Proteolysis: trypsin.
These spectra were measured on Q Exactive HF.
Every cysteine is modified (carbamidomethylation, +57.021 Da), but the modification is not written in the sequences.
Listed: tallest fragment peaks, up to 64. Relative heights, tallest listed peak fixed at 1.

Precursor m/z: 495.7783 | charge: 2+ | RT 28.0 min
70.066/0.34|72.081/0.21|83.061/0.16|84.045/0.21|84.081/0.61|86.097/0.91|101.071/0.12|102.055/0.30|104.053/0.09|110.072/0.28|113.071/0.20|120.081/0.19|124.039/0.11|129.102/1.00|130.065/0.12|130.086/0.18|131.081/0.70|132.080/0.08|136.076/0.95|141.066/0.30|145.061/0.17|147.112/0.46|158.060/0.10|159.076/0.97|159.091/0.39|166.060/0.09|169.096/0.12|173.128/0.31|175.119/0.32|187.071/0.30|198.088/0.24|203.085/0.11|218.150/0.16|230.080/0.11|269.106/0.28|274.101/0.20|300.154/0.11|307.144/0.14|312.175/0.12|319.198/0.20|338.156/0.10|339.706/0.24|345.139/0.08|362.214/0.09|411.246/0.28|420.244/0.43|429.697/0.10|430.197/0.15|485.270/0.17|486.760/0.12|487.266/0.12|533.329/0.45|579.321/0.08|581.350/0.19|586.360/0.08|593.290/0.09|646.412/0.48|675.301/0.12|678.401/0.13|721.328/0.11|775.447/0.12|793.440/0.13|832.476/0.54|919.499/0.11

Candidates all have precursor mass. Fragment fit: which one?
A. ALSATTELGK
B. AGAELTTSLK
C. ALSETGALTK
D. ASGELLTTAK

D

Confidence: confident
Peak labels: 147.112 is y1, 218.150 is y2, 319.198 is y3, 420.244 is y4, 533.329 is y5, 646.412 is y6, 775.447 is y7, 832.476 is y8, 919.499 is y9, 159.076 is b2, 345.139 is b4, 129.102 is y1-H2O, 130.086 is y1-NH3, 141.066 is b2-H2O, 198.088 is b3-H2O, 131.081 is a2, 487.266 is prec-NH3++, 274.101 is SGE internal, 300.154 is GEL internal, 84.045 is imm E-H2O, 84.081 is imm K-NH3, 86.097 is imm L/I, 102.055 is imm E